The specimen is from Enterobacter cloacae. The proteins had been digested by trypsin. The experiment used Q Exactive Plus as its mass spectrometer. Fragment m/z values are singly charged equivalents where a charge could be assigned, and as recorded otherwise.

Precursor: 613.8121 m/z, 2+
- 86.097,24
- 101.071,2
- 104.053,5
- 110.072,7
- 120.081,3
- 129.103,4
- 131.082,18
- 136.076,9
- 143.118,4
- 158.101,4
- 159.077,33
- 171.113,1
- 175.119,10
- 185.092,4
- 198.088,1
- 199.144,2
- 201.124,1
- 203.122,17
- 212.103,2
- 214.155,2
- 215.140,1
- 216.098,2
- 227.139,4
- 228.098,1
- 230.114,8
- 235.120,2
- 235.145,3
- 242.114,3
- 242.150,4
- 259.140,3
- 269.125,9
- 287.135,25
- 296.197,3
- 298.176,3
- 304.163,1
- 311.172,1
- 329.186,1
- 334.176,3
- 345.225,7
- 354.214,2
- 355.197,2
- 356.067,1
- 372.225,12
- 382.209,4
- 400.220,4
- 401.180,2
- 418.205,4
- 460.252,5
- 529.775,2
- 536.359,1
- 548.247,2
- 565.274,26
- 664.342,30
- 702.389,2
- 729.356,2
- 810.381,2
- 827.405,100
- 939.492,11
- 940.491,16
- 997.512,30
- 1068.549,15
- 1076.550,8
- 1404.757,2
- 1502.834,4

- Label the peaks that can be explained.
  y1 175.119
y2 304.163
y3 418.205
y4 565.274
y5 664.342
y6 827.405
y7 940.491
y8 997.512
y9 1068.549
b2 159.077
b3 230.114
b4 287.135
b5 400.220
y3-NH3 401.180
y4-NH3 548.247
y6-NH3 810.381
b3-H2O 212.103
b4-H2O 269.125
b5-H2O 382.209
a2 131.082
a4 259.140
a5 372.225
int(GI-CO) 143.118
int(GI) 171.113
int(AGI) 242.150
int(GIY) 334.176
imm L/I 86.097
imm F 120.081
imm Y 136.076

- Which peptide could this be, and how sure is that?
  SAAGIYVFNER
Est. probability: 99%

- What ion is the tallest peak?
  The m/z 827.405 peak is y6, meaning the last 6 residues (YVFNER), charge 1+.

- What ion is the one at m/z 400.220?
  It is b5 at m/z 400.220: the first 5 residues (SAAGI), charge 1+.

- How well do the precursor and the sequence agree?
  Expected m/z 613.8118; deviation +0.4 ppm.

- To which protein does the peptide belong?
  Oxygen-insensitive NAD(P)H nitroreductase (nfsB, A0A7H8UKH5), residues 63 to 73.